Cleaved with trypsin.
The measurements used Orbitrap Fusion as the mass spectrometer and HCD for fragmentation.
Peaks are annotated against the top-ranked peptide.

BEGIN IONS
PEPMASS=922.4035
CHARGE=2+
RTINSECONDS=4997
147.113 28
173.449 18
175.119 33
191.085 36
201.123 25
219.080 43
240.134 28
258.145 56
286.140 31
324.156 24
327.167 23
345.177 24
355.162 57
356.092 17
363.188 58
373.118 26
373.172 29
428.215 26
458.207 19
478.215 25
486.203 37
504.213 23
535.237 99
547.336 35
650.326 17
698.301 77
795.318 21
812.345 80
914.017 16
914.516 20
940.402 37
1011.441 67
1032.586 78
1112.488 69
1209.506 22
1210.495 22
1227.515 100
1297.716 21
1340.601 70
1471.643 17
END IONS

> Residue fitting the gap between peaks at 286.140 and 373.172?
The match is serine (S): gap 87.032, residue mass 87.032.

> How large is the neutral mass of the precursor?
A neutral mass of 1842.792 Da follows from (m/z − 1.00728) × 2.

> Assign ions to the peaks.
  147.11 y1+
  363.19 y3+
  478.22 y4+
  535.24 y5+
  698.30 y6+
  812.35 y7+
  940.40 y8+
  1011.44 y9+
  1112.49 y10+
  1227.52 y11+
  1340.60 y12+
  1471.64 y13+
  286.14 b3+
  373.17 b4+
  504.21 b5+
  345.18 y3-H2O+
  795.32 y7-NH3+
  1209.51 y11-H2O+
  1210.50 y11-NH3+
  355.16 b4-H2O+
  486.20 b5-H2O+
  258.15 a3+
  191.09 int SM-CO
  201.12 int IS
  219.08 int SM

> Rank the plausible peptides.
#1 N[+0.9840]GISMLDTAQNYGDSEK | 0.98

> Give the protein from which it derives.
Oxidoreductase, aldo/keto reductase family protein (HMPREF0397_1947, D5RFG2), residues 36 to 52.